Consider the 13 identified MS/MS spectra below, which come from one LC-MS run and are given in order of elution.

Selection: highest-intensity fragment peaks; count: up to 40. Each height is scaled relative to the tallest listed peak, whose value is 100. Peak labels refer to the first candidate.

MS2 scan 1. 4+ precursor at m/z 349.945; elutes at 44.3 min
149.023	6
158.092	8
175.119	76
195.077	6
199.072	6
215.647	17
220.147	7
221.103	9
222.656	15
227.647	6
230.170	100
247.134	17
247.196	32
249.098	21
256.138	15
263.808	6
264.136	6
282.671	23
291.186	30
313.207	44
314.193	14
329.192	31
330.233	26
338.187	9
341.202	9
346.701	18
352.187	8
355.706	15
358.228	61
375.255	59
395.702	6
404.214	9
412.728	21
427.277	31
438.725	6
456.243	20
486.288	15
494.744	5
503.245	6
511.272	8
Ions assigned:
158.092: y1-NH3
175.119: y1
222.656: y3 2+
230.170: whole tag
282.671: y4-NH3 2+
291.186: y4 2+
313.207: y2-H2O
314.193: y2-NH3
330.233: a1
346.701: y5-H2O 2+
355.706: y5 2+
358.228: b1
404.214: y6-NH3 2+
412.728: y6 2+
427.277: y3-NH3
456.243: y7 2+
486.288: b2
511.272: y8-H2O 2+
Suggested sequence: (tmt)-QQSNEHLRR, 99%

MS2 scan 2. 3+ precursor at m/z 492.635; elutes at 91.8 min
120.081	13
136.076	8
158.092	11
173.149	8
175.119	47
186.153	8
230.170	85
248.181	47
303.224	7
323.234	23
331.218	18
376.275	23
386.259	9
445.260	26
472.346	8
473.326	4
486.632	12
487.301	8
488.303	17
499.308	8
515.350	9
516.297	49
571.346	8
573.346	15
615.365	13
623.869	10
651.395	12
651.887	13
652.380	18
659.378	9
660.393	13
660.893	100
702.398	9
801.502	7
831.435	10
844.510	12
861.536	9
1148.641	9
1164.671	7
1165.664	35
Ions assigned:
158.092: y1-NH3
175.119: y1
230.170: whole tag
303.224: a1
323.234: y3 2+
331.218: b1
445.260: b2
486.632: prec-H2O 3+
488.303: a3
515.350: y2-NH3
516.297: b3
573.346: y8 2+
615.365: b4
651.395: b8 2+
702.398: b5
831.435: b6
844.510: y5-NH3
861.536: y5
Suggested sequence: (tmt)-TNAVSEIK(tmt)R, 99%

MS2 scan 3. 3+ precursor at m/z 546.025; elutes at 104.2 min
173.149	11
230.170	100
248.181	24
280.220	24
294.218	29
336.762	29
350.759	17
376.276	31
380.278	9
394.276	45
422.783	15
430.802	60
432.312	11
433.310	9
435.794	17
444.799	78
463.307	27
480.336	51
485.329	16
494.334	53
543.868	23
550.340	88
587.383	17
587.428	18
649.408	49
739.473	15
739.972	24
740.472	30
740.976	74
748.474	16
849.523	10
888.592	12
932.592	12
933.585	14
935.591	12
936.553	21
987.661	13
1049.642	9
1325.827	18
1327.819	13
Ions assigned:
230.170: whole tag
294.218: b1 2+
350.759: b2 2+
376.276: y1
394.276: b3 2+
435.794: b4-H2O 2+
444.799: b4 2+
463.307: y2
485.329: b5-H2O 2+
494.334: b5 2+
543.868: b6 2+
550.340: y3
587.383: b7 2+
587.428: b1
649.408: y4
748.474: y5
849.523: y6
888.592: b4
936.553: y7
987.661: b5
1049.642: y8
Suggested sequence: (tmt)-K(tmt)ISTVVSSK(tmt), 99%

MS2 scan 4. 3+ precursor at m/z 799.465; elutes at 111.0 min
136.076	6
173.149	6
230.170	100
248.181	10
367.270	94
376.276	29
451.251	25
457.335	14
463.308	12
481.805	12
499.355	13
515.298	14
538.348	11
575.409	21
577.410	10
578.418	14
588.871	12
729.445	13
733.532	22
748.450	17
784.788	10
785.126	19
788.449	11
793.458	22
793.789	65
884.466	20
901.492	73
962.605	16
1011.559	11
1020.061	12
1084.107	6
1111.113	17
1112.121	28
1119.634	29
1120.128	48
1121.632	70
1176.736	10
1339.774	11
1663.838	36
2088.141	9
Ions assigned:
136.076: imm. Y
230.170: whole tag
367.270: y2 2+
376.276: y1
451.251: b6 2+
481.805: y4 2+
499.355: b2
538.348: y5 2+
588.871: y6 2+
729.445: b4
733.532: y2
748.450: y9 2+
793.458: prec-H2O 3+
793.789: prec-NH3 3+
884.466: b6-NH3
901.492: b6
962.605: y4
1176.736: y6
1663.838: b13
Suggested sequence: (tmt)-LRTEGDGVYTLNDK(tmt)K(tmt), 99%

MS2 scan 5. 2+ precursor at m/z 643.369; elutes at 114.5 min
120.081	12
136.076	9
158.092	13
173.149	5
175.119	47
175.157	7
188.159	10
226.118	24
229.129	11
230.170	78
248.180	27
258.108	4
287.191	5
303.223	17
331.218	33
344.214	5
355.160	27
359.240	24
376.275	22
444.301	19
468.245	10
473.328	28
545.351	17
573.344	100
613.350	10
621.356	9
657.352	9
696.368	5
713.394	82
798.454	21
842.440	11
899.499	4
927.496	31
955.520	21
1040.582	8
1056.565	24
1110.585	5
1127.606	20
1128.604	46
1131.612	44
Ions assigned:
158.092: y1-NH3
175.119: y1
226.118: internal PQ
229.129: y2-NH3
230.170: whole tag
258.108: internal QE
303.223: a1
331.218: b1
355.160: internal EPQ
359.240: y3
444.301: b2
468.245: internal LEPQ
545.351: a3
573.344: b3
696.368: y6-NH3
713.394: y6
798.454: b5
842.440: y7
899.499: a6
927.496: b6
955.520: y8
1040.582: b7
Suggested sequence: (tmt)-TLEPQELAR, 99%

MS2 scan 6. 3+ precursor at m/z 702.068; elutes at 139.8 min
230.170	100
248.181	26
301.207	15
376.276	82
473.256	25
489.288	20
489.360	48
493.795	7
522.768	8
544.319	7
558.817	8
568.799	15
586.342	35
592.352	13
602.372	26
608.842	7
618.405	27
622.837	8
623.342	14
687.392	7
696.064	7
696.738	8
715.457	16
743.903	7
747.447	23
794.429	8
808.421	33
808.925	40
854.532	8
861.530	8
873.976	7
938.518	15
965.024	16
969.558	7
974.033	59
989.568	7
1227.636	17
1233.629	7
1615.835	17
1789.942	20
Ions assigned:
230.170: whole tag
301.207: b1
376.276: y1
489.288: b3
489.360: y2
493.795: b7 2+
602.372: b4
618.405: y3
622.837: b9 2+
696.064: prec-H2O 3+
715.457: b5
743.903: b11 2+
747.447: y4
808.421: b12 2+
808.925: b12 2+ iso1
854.532: b6-NH3
969.558: b7-NH3
989.568: y6
1227.636: b9-NH3
1233.629: y8
1615.835: b12
Suggested sequence: (tmt)-ASTLLRDEELEEIK(tmt), 99%

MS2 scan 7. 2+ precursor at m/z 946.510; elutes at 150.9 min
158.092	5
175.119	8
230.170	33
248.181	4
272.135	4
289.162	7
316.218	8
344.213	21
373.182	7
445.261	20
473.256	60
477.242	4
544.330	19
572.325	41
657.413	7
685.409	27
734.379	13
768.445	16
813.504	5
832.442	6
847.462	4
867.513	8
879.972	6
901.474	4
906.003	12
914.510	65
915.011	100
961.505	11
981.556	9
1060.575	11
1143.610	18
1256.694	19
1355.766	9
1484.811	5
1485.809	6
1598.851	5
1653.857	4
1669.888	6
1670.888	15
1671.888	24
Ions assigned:
158.092: y1-NH3
175.119: y1
230.170: whole tag
272.135: y3-NH3
289.162: y3
316.218: a1
344.213: b1
373.182: y4-NH3
445.261: a2
473.256: b2
477.242: y5
544.330: a3
572.325: b3
657.413: a4
685.409: b4
734.379: y8
768.445: b5-CH4SO
832.442: b5
847.462: y9
867.513: b6-CH4SO
914.510: prec-CH4SO 2+
915.011: prec-CH4SO 2+ iso1
961.505: y10
981.556: b7-CH4SO
1060.575: y11
1143.610: y12-CH4SO
1256.694: y13-CH4SO
1355.766: y14-CH4SO
1484.811: b12-H2O
1485.809: b12-H2O iso1
Suggested sequence: (tmt)-NEVLM(ox)VNIGSLSTGGR, 99%

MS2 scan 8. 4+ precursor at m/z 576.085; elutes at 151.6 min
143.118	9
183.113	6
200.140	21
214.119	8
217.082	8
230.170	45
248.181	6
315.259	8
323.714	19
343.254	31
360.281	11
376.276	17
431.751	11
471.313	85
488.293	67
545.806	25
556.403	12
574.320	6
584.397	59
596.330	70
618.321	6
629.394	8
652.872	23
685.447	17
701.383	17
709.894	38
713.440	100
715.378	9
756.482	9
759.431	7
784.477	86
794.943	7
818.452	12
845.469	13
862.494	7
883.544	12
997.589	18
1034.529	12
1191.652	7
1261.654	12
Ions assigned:
214.119: internal VN
217.082: internal TD
230.170: whole tag
315.259: a1
323.714: y3 2+
343.254: b1
376.276: y1
431.751: y5 2+
471.313: b2
488.293: y6 2+
545.806: y7 2+
556.403: a3
584.397: b3
596.330: y8 2+
629.394: y3-NH3
652.872: y9 2+
685.447: a4
701.383: y10-NH3 2+
709.894: y10 2+
713.440: b4
756.482: a5
759.431: y11 2+
784.477: b5
794.943: y12 2+
845.469: y5-NH3
862.494: y5
883.544: b6
997.589: b7
1191.652: y8
Suggested sequence: (tmt)-LQLEAVNITDLSENRK(tmt), 99%

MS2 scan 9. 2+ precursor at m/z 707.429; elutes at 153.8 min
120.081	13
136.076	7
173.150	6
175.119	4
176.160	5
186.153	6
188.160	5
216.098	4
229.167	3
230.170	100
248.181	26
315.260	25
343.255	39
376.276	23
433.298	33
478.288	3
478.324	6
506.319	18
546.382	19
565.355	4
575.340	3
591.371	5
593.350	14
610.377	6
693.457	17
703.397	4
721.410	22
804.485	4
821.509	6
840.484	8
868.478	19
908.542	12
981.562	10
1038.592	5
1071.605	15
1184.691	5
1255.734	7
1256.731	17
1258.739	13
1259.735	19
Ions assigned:
120.081: imm. F
136.076: imm. Y
216.098: internal SQ
230.170: whole tag
315.260: a1
343.255: b1
376.276: y1
433.298: y2
478.324: a2
506.319: b2
546.382: y3
565.355: a3
575.340: b3-H2O
593.350: b3
693.457: y4
703.397: b4-H2O
721.410: b4
804.485: y5-NH3
821.509: y5
840.484: a5
868.478: b5
908.542: y6
981.562: b6
1038.592: b7
1071.605: y7
Suggested sequence: (tmt)-LYSQFLGK(tmt), 99%

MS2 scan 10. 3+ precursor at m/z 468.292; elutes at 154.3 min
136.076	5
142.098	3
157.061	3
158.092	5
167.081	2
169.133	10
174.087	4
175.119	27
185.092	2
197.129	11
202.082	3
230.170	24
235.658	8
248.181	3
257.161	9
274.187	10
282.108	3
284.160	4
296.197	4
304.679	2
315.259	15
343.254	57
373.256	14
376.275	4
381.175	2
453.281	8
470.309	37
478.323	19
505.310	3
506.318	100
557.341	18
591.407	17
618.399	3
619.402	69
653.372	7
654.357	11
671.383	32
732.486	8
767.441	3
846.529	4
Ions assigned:
136.076: imm. Y
158.092: y1-NH3
167.081: internal SP-H2O
169.133: internal PV-CO
174.087: internal NS-CO
175.119: y1
185.092: internal SP
197.129: internal PV
202.082: internal NS
230.170: whole tag
235.658: y4 2+
257.161: y2-NH3
274.187: y2
284.160: internal SPV
296.197: internal PVV
315.259: a1
343.254: b1
373.256: y3
453.281: y4-NH3
470.309: y4
478.323: a2
506.318: b2
557.341: y5
591.407: a3
619.402: b3
653.372: y6-H2O
654.357: y6-NH3
671.383: y6
732.486: b4
767.441: y7-NH3
846.529: b5
Suggested sequence: (tmt)-LYLINSPVVR, 99%

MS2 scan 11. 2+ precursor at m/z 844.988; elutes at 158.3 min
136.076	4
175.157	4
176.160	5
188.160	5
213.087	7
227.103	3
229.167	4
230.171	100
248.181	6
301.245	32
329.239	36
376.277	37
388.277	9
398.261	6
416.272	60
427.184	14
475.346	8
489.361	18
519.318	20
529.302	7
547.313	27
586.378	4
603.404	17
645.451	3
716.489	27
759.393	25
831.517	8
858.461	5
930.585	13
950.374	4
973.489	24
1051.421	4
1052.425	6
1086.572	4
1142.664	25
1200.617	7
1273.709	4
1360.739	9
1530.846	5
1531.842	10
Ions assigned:
213.087: internal PD
230.171: whole tag
301.245: a1
329.239: b1
376.277: y1
388.277: a2
398.261: b2-H2O
416.272: b2
427.184: internal PDVD
489.361: y2
519.318: a3
529.302: b3-H2O
547.313: b3
586.378: y3-NH3
603.404: y3
716.489: y4
759.393: b5
831.517: y5
858.461: b6
930.585: y6
973.489: b7
1086.572: b8
1142.664: y8
1200.617: b9
1273.709: y9
1360.739: y10
Suggested sequence: (tmt)-VSMPDVDLNLK(tmt), 99%

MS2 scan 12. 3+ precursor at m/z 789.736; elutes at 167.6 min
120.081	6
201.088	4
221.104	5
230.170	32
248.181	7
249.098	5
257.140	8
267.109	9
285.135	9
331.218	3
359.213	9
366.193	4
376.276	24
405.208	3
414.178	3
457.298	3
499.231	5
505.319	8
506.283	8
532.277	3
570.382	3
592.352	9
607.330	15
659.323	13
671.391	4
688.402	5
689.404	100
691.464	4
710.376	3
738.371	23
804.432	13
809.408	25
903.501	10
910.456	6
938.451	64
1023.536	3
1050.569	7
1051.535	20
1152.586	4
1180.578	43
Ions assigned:
120.081: imm. F
201.088: internal AE
230.170: whole tag
249.098: internal EH-H2O
257.140: internal HF-CO
267.109: internal EH
285.135: internal HF
331.218: a1
359.213: b1
376.276: y1
414.178: internal EHF
499.231: internal HFVD
505.319: y2
506.283: b2
592.352: y3
607.330: b3
659.323: b9 2+
671.391: y4-H2O
689.404: y4
710.376: a4
738.371: b4
804.432: y5
809.408: b5
903.501: y6
910.456: a6
938.451: b6
1023.536: a7
1050.569: y7
1051.535: b7
1152.586: a8
1180.578: b8
Suggested sequence: (tmt)-EFTMAEIEHFVDPSEK(tmt), 99%

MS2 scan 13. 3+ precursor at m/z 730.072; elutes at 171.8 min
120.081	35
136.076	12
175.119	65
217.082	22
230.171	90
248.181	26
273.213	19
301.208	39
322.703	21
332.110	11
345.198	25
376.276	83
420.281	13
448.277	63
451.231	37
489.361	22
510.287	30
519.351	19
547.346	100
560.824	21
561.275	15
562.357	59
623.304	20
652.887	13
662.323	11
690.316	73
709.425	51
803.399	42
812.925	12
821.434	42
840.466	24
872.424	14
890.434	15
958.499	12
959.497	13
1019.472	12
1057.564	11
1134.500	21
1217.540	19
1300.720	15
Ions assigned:
120.081: imm. F
175.119: y1
230.171: whole tag
273.213: a1
301.208: b1
420.281: a2
448.277: b2
451.231: y3
510.287: y8 2+
519.351: a3
547.346: b3
623.304: internal PPLAED
812.925: y14-NH3 2+
821.434: y14 2+
Suggested sequence: (tmt)-AFVPPLAEDLLARDFER, 90%

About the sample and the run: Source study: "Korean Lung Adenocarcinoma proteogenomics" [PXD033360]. The sample originates from Homo sapiens. Conditions of this sample: material: lung tissue; clinical group: never-smoker lung adenocarcinoma without EGFR or ALK alteration; extract: tryptic peptides, high-pH reversed-phase fraction, global proteome; fraction: 4. The sample was digested using trypsin. The instrument was Q Exactive, and the fragmentation method was HCD.